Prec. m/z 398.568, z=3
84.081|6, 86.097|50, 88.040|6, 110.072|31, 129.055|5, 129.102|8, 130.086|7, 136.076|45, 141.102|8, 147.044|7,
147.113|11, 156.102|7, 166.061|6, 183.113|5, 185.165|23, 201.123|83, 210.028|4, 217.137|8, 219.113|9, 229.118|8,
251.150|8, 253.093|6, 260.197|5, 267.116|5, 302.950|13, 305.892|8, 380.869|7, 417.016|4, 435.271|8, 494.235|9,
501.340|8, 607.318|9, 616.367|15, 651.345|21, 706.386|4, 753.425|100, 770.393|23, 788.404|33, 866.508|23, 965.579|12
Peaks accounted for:
mz,ion
147.113,y_1
260.197,y_2
501.340,y_4
616.367,y_5
753.425,y_6
866.508,y_7
965.579,y_8
229.118,b_2
129.102,y_1-H2O
130.086,y_1-NH3
88.040,a_1
201.123,a_2
251.150,internal-IH
253.093,internal-HD
494.235,internal-HDLQ
84.081,Imm-K-NH3
86.097,Imm-L/I
110.072,Imm-H
Peptide matches:
  DIVIHDLQIK, probability 99%
Chemical formula: C54H92N14O16
Calculated monoisotopic mass: 1192.6816 Da
Source protein: Putative cupredoxin (NVIE_003680, A0A060HCU8)
Protein positions: 76-85
Observed mass: 1192.682 Da
Residues whose order the peaks leave open: D1-I2, L7-Q8

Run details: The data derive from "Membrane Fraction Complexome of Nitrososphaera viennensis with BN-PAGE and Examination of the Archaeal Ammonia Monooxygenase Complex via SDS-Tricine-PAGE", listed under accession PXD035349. Derived from Nitrososphaera viennensis EN76. Sample details: strain: EN76; material: membrane fraction; medium: freshwater medium with ammonium chloride and pyruvate; setting: continuous bioreactor culture; extract: n-dodecyl-beta-D-maltoside solubilised membrane proteins, gel bands. The proteins underwent trypsin digestion. Measurements were performed with Q Exactive HF as the instrument. The software merged each recognised isotope cluster into one peak at charge 1.